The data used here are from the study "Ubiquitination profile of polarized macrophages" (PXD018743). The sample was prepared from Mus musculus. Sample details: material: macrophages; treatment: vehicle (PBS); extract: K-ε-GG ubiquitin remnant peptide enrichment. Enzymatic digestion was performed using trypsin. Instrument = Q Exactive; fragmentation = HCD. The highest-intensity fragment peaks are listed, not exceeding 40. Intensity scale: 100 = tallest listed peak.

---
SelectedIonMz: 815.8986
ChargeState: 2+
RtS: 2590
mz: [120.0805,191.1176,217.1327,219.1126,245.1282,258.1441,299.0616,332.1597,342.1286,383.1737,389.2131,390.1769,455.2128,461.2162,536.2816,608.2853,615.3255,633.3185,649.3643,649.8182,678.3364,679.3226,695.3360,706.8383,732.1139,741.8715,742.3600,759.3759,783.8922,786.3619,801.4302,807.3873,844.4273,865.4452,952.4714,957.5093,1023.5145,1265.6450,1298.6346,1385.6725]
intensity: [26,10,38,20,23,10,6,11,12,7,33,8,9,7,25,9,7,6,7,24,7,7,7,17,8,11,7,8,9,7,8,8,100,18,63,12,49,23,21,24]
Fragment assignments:
389.2131 → y3 +NQK
536.2816 → y4 +F
649.3643 → y5 +L
865.4452 → y7 +SE
952.4714 → y8 +S
1023.5145 → y9 +A
1265.6450 → y10 +K[GG]
706.8383 → y11^2+ +M[Oxidation]
219.1126 → b2 +AF
608.2853 → b4 +M[Oxidation]K[GG]
679.3226 → b5 +A
258.1441 → y2-NH3
615.3255 → b5-CH4SO
191.1176 → a2
783.8922 → prec-CH4SO^2+
807.3873 → prec-NH3^2+
390.1769 → internal M[Oxidation]K[GG]
461.2162 → internal M[Oxidation]K[GG]A
120.0805 → immonium F
Peptide matches:
1. AFM[Oxidation]K[GG]ASSELFNQK, probability 0.99
Mods: oxidation on M3 and a diglycine remnant of ubiquitin on K4 | Monoisotopic mass: 1629.7821 Da | Backbone bonds with an ion: 8 of 12 | Taxon: Mus musculus | Residues the ladder does not order: A1-F2, S7-E8, N11-K13